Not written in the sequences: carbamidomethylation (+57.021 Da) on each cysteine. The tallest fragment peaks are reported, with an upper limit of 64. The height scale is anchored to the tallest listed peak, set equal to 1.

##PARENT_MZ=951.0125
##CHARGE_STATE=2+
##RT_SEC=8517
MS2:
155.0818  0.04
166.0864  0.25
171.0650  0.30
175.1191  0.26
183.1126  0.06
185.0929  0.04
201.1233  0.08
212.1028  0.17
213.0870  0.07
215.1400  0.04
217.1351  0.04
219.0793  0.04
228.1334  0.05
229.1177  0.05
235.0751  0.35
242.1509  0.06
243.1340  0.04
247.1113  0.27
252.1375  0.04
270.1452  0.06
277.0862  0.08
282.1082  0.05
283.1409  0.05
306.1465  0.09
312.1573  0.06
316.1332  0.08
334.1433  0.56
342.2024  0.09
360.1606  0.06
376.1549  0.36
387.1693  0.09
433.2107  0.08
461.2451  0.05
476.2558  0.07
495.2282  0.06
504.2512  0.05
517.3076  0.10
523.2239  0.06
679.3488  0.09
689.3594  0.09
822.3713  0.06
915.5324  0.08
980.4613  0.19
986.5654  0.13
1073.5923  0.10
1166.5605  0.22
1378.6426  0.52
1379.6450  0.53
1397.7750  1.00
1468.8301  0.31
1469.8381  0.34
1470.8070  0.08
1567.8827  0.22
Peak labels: {"y1": 175.1191, "y5": 517.3076, "y7": 689.3594, "y9": 915.5324, "y10": 986.5654, "y11": 1073.5923, "y14": 1397.7750, "y16": 1567.8827, "b2": 235.0751, "b3": 334.1433, "b4": 433.2107, "b5": 504.2512, "b3-64": 270.1452, "b3-18": 316.1332, "a3": 306.1465, "a5": 476.2558, "internal LS-18": 183.1126, "internal LS": 201.1233, "internal PN": 212.1028, "internal NL": 228.1334, "internal VAA": 242.1509, "internal APN": 283.1409}
Leading candidate: M[+15.9949]SVVAPNLSALIGDTVAAR [confident, 99%]
Formula: C81H141N23O27S | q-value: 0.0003 | Source protein: Nucleolar protein 56 (THAPSDRAFT_31516, B8BS21) | Location: 320-338 | Neutral mass: 1900.010 Da | Order not fixed by the main ion series: M1-S2, P6-L8, G13-D14, T15-A18

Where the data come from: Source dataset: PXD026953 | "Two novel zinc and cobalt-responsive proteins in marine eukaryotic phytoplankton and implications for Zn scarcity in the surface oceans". The digest was prepared with trypsin. The instrument used was Q Exactive.